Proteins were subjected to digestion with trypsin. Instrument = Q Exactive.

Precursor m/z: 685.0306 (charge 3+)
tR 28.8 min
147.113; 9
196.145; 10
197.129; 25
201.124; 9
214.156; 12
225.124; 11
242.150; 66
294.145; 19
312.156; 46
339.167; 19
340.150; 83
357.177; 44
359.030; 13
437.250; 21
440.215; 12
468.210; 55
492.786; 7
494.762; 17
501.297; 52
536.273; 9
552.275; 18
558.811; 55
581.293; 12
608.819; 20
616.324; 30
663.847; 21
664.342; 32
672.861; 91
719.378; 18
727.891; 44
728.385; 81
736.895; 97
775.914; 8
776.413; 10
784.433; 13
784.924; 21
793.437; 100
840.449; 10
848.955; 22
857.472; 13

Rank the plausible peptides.
[-17.0265]-QDLQIQLDDLSRVNREK
Confidence: 99%

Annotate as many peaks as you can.
147.11: y1 | 201.12: LS internal | 214.16: LQ-CO internal | 242.15: LQ internal | 312.16: a3 | 340.15: b3 | 357.18: DLQ internal | 440.22: a4 | 468.21: b4 | 492.79: y8-NH3^2+ | 501.30: y8^2+ | 558.81: y9^2+ | 581.29: b5 | 616.32: y10^2+ | 672.86: y11^2+ | 727.89: y12-H2O^2+ | 728.39: y12-NH3^2+ | 736.90: y12^2+ | 784.92: y13-NH3^2+ | 793.44: y13^2+ | 848.96: y14-NH3^2+ | 857.47: y14^2+

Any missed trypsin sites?
The enzyme failed to cut after R12 and R15, giving a count of 2.

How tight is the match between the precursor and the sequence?
Using the theoretical m/z of 685.0273, one obtains an error of +4.9 ppm.